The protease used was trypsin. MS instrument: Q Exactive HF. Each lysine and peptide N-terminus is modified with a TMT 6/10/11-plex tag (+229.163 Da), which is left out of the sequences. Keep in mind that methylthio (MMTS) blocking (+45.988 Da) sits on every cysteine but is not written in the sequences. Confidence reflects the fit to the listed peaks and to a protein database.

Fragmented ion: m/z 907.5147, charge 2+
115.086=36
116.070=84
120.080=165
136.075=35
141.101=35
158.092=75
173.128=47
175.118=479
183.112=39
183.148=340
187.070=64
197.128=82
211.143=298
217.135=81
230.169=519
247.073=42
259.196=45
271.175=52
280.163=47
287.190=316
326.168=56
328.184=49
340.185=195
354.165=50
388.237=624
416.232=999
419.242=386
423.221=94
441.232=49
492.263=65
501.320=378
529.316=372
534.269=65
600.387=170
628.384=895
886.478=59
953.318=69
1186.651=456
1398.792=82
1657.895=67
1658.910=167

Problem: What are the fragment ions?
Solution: 175.12 [y1], 419.24 [y3], 534.27 [y4], 1186.65 [y10], 1398.79 [y12], 287.19 [b1], 416.23 [b2], 529.32 [b3], 628.38 [b4], 158.09 [y1-17], 271.18 [y2-17], 259.20 [a1], 388.24 [a2], 501.32 [a3], 600.39 [a4], 183.15 [PL-28 internal], 197.13 [VP internal], 211.14 [PL internal], 247.07 [DM internal], 328.18 [VLD internal], 340.19 [PLE internal], 441.23 [PLET internal], 230.17 [cleaved tag]

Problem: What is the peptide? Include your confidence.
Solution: GELVPLETVLDMLR - 99%

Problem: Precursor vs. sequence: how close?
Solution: A theoretical m/z of 907.5184 puts the error at -4.1 ppm.

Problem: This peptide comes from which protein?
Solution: Adenylate kinase isoenzyme 1 (Ak1, P39069, Rattus norvegicus), residues 64 to 77; number of other genes with the same peptide: 1.